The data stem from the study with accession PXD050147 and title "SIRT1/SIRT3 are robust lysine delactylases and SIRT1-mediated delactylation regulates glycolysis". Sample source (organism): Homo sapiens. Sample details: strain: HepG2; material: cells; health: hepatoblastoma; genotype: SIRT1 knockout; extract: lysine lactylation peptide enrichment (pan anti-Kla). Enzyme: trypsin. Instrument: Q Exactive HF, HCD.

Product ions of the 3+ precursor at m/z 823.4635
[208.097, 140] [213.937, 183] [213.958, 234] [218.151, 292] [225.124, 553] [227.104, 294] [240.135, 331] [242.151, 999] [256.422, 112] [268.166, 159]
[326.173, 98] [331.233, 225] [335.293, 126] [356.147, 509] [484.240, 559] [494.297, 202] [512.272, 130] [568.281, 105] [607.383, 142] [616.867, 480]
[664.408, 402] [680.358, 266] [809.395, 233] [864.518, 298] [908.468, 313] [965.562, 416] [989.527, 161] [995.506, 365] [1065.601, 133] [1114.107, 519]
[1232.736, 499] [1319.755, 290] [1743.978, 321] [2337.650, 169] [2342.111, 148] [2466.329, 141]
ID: IQPEEKPVEVSPAVTK[Lactyl]GLYIAK
ID confidence: fairly confident
Theoretical neutral mass: 2467.3574 Da | Share of listed intensity explained: 74% | Bond coverage: 12 of 21 | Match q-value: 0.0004 | Source protein: Spartin (SPART, Q8N0X7) | Protein positions: 460-481 | Protein's organism: Homo sapiens | Observed mass: 2467.369 Da | Order not shown by the fragments: I1-Q2, E4-K6, P7-V10, P12-V14, A21-K22
Assigned peaks: 242.151 -> b2, 484.240 -> internal PEEK, 225.124 -> b2-NH3, 1114.107 -> y20²⁺, 356.147 -> internal PEE, 1232.736 -> y11, 616.867 -> y11²⁺, 965.562 -> y8, 664.408 -> y6, 1743.978 -> y16, 864.518 -> y7, 227.104 -> internal PE, 218.151 -> y2, 1319.755 -> y12, 680.358 -> internal PEEKPV, 331.233 -> y3, 494.297 -> y4, 268.166 -> internal PAV, 607.383 -> y5, 1065.601 -> y19²⁺, 512.272 -> internal PVEVS, 326.173 -> internal PVE